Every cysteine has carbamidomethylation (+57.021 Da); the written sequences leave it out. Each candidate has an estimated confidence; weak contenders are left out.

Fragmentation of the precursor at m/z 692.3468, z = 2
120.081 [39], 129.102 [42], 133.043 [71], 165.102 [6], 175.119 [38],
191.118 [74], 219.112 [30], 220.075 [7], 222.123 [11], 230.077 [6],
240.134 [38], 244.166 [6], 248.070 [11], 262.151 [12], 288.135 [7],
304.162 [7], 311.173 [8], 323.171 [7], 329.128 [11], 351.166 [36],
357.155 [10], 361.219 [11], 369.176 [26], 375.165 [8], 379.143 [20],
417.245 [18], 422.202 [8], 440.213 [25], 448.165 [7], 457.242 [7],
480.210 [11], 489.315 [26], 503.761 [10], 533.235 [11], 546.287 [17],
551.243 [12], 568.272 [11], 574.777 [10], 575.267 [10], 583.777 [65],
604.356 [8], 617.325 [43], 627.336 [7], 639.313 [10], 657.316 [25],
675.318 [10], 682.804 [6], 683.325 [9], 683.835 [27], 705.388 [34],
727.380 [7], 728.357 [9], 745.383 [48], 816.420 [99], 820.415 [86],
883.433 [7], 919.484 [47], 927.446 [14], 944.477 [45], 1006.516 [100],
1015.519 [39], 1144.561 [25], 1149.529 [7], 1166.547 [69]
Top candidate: (pyro)-QKEAQAQAELER
Confidence: 99%
Modified residues: cyclisation to pyroglutamate on the N-terminus | Theoretical neutral mass: 1382.6790 Da | Precursor error: +0.0 ppm | Intensity explained: 40% | Organism: Dicentrarchus labrax | Neutral mass: 1382.679 Da
Marked peaks:
  175.12 y1
  222.12 b2-H2O
  240.13 b2
  304.16 y2
  351.17 b3-H2O
  369.18 b3
  417.25 y3
  422.20 b4-H2O
  440.21 b4
  457.24 int. KEAQ
  546.29 y4
  551.24 b5-NH3
  568.27 b5
  617.33 y5
  639.31 b6
  683.84 parent-NH3²⁺
  727.38 y6-H2O
  728.36 y6-NH3
  745.38 y6
  816.42 y7
  927.45 y8-NH3
  944.48 y8
  1015.52 y9
  1144.56 y10

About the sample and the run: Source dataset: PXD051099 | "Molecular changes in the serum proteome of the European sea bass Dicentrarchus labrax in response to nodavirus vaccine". Species of origin: Dicentrarchus labrax. Sample details: material: blood serum. enzyme=trypsin. Mass spectrometer used: Orbitrap Exploris 480.